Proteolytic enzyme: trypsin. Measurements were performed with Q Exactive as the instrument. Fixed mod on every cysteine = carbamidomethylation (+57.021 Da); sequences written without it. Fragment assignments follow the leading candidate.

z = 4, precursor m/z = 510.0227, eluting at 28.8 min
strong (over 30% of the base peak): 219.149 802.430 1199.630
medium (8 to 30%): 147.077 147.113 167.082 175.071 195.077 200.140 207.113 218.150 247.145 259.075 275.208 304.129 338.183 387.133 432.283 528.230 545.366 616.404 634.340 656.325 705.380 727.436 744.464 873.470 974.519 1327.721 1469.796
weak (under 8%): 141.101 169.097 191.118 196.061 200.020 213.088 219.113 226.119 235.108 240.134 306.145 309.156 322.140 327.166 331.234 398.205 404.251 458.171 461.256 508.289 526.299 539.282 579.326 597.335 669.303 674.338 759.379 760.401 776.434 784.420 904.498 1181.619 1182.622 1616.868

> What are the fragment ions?
141.10  internal AP-CO
147.08  internal SS-CO
147.11  y1+
169.10  internal AP
175.07  internal SS
191.12  internal FA-CO
200.14  internal AK
207.11  internal SF-CO
219.11  internal FA
219.15  a2+
226.12  internal PQ
235.11  internal SF
240.13  internal APA
247.15  b2+
275.21  y2+
304.13  internal SSF-H2O
306.15  internal SFA
309.16  internal PQT-H2O
322.14  internal SSF
327.17  internal PQT
398.21  internal PQTA
404.25  y3+
528.23  internal PATEE
634.34  y5+
656.33  internal PATEEK
705.38  y6+
784.42  y7-H2O+
802.43  y7+
873.47  y8+
974.52  y9+
1181.62  y11-H2O+
1199.63  y11+
1327.72  y12+
1469.80  y14+
1616.87  y15+

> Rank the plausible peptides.
FVSSFAAKPQTAPATEEKK
Match probability: 0.99

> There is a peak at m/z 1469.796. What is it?
Peak m/z 1469.796 -> y14+: the last 14 residues (AAKPQTAPATEEKK), charge 1+.

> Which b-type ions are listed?
b2.

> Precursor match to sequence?
Computed m/z 510.0217, giving +1.9 ppm error.